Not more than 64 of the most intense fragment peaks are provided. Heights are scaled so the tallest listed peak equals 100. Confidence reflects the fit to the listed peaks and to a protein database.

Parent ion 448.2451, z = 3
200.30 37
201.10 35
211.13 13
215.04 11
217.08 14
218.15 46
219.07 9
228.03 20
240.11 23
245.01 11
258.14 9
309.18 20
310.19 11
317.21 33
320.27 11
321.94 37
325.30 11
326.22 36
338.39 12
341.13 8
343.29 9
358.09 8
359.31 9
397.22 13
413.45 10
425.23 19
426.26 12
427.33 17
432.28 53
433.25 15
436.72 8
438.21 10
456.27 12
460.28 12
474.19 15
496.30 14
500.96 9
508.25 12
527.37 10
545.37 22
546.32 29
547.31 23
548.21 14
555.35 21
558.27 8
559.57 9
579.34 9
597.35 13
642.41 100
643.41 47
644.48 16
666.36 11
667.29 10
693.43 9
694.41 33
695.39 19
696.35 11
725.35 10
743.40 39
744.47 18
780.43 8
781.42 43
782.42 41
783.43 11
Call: NLDEKTPIDVAK
Confidence in the match: 0.99
Mods: none
Chemical formula: C58H99N15O21
Calculated monoisotopic mass: 1341.7140 Da
Precursor error: -0.4 ppm
Bonds covered: 8 of 11
Measured neutral mass: 1341.713 Da
Termini: one end was not made by the enzyme
Annotation:
ion	m/z
b2-NH3	211.13
y2	218.15
y3	317.21
y6 2+	321.94
y4	432.28
y4 iso1	433.25
b8 2+	456.27
y9 2+	500.96
y5	545.37
y10 2+	558.27
y6	642.41
y6 iso1	643.41
y7	743.40
y7 iso1	744.47
b7-H2O	780.43

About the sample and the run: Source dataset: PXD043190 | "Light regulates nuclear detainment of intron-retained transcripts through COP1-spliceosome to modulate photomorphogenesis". The sample was sourced from Arabidopsis thaliana. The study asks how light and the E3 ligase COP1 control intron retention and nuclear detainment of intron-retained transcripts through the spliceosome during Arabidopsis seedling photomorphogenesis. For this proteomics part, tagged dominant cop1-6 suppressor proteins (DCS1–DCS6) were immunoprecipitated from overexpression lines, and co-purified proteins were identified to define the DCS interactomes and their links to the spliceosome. Conditions of this sample: genotype: DCS5 overexpression (YFP tag); treatment: immunoprecipitation bait DCS5 (YFP tag). Proteolysis: trypsin. Spectra were acquired by HCD fragmentation; the instrument was Orbitrap Fusion. MS2 resolution: low (0.5 m/z tolerance).